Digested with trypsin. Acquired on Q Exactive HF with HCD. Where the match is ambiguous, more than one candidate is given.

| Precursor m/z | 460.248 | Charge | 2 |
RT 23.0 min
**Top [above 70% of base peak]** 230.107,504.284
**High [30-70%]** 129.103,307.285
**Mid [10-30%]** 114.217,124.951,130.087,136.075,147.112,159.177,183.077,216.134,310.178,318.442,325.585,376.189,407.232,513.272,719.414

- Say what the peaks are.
  129.103 is y1-H2O | 130.087 is y1-NH3 | 136.075 is imm(Y) | 147.112 is y1 | 183.077 is b2-H2O | 216.134 is int. SK | 310.178 is y2 | 407.232 is y3 | 504.284 is y4 | 513.272 is b5 | 719.414 is y6

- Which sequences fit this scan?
  [+42.0106]-SASKPPYK (almost certain, 99%)

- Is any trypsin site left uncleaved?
  None were missed.

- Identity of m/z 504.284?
  The peak at m/z 504.284 is y4: the last 4 residues (PPYK), charge 1+.

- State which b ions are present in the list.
  b5.

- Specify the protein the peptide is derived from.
  Adenosylhomocysteinase (A0A0K8R690), residues 2 to 9 (shared; other genes: 1).